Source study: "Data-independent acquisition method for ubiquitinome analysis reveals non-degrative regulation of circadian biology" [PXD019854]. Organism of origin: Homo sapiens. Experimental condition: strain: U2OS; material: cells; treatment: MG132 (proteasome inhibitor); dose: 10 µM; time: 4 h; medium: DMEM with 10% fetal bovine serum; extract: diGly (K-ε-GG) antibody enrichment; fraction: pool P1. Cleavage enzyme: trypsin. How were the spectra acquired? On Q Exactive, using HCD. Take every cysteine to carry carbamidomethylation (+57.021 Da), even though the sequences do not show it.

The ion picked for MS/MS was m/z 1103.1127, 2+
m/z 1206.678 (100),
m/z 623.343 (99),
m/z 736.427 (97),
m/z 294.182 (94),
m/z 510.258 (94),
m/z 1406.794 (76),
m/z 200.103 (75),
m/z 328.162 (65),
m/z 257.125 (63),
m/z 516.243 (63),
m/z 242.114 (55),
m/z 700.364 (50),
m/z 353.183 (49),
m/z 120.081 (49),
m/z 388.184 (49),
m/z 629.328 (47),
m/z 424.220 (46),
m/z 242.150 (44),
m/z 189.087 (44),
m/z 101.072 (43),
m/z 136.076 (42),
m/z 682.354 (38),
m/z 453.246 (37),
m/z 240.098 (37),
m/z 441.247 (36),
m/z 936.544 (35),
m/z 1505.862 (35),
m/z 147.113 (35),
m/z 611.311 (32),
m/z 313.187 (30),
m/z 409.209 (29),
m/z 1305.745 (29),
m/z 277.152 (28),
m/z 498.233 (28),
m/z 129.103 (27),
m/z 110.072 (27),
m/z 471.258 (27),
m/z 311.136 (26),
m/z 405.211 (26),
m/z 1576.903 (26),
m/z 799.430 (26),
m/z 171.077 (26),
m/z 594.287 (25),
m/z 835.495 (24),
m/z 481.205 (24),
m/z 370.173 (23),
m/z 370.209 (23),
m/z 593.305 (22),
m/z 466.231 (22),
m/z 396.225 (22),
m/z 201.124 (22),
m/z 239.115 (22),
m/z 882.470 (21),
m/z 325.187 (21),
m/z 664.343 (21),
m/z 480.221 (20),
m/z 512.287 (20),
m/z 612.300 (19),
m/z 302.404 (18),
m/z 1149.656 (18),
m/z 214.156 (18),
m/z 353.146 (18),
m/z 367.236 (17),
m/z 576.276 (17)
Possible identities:
  STAQQLAVTVGNVTVIITDFK (confidence 99%)
Modifications: none
Molecular formula: C98H165N25O32
Intensity explained: 74%
Bonds covered: 17 of 20
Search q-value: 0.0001
Taxon: Homo sapiens
Order not fixed by the main ion series: S1-T2, A3-Q4, N12-V13
Marked peaks:
m/z 1206.678 (100) <y11+>,
m/z 623.343 (99) <y5+>,
m/z 736.427 (97) <y6+>,
m/z 294.182 (94) <y2+>,
m/z 510.258 (94) <y4+>,
m/z 1406.794 (76) <y13+>,
m/z 200.103 (75) <internal AQ>,
m/z 328.162 (65) <internal AQQ>,
m/z 257.125 (63) <internal QQ>,
m/z 516.243 (63) <b5+>,
m/z 242.114 (55) <b3-H2O+>,
m/z 700.364 (50) <b7+>,
m/z 353.183 (49) <?>,
m/z 120.081 (49) <F immonium>,
m/z 388.184 (49) <b4+>,
m/z 629.328 (47) <b6+>,
m/z 424.220 (46) <?>,
m/z 242.150 (44) <internal QL>,
m/z 189.087 (44) <b2+>,
m/z 101.072 (43) <Q immonium>,
m/z 136.076 (42) <?>,
m/z 682.354 (38) <b7-H2O+>,
m/z 453.246 (37) <?>,
m/z 240.098 (37) <?>,
m/z 441.247 (36) <internal AQQL>,
m/z 936.544 (35) <y8+>,
m/z 1505.862 (35) <y14+>,
m/z 147.113 (35) <y1+>,
m/z 611.311 (32) <b6-H2O+>,
m/z 313.187 (30) <internal QLA>,
m/z 409.209 (29) <y3+>,
m/z 1305.745 (29) <y12+>,
m/z 277.152 (28) <?>,
m/z 498.233 (28) <b5-H2O+>,
m/z 129.103 (27) <y1-H2O+>,
m/z 110.072 (27) <?>,
m/z 471.258 (27) <?>,
m/z 311.136 (26) <?>,
m/z 405.211 (26) <?>,
m/z 1576.903 (26) <y15+>,
m/z 799.430 (26) <b8+>,
m/z 171.077 (26) <b2-H2O+>,
m/z 594.287 (25) <?>,
m/z 835.495 (24) <y7+>,
m/z 481.205 (24) <?>,
m/z 370.173 (23) <b4-H2O+>,
m/z 370.209 (23) <internal QQL>,
m/z 593.305 (22) <?>,
m/z 466.231 (22) <?>,
m/z 396.225 (22) <?>,
m/z 201.124 (22) <internal VT>,
m/z 239.115 (22) <?>,
m/z 882.470 (21) <b9-H2O+>,
m/z 325.187 (21) <?>,
m/z 664.343 (21) <?>,
m/z 480.221 (20) <?>,
m/z 512.287 (20) <?>,
m/z 612.300 (19) <b6-NH3+>,
m/z 302.404 (18) <?>,
m/z 1149.656 (18) <y10+>,
m/z 214.156 (18) <internal QL-CO>,
m/z 353.146 (18) <?>,
m/z 367.236 (17) <?>,
m/z 576.276 (17) <?>